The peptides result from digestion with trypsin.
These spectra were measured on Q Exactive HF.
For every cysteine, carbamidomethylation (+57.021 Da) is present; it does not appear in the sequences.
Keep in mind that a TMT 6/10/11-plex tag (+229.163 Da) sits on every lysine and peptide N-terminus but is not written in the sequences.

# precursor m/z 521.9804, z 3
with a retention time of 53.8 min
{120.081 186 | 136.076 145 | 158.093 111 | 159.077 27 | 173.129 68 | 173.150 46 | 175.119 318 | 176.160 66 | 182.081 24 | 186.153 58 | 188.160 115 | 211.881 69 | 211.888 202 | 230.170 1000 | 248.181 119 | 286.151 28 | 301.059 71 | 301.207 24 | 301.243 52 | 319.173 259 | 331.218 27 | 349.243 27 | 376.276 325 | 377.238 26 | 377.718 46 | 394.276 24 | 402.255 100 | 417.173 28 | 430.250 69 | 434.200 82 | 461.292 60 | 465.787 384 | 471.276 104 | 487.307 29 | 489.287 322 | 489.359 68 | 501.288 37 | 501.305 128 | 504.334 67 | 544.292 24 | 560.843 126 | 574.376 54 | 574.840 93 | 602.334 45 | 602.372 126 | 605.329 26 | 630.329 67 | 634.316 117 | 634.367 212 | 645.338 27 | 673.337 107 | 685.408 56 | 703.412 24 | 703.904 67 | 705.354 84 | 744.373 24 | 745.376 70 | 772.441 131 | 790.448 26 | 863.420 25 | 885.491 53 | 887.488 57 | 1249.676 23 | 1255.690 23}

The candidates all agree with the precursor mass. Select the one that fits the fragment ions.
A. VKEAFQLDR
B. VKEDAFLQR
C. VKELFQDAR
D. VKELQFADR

B
Totals of matched b and y ions: 1 for A, 5 for B, 2 for C and 2 for D.

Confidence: firm
Identified fragments: {"Imm-F": 120.081, "y1-NH3+": 158.093, "y1+": 175.119, "intact tag": 230.170, "y2-NH3+": 286.151, "a1+": 301.243, "b4++": 465.787, "b5++": 501.305, "b6++": 574.840, "int. KED": 602.334, "y5+": 634.367}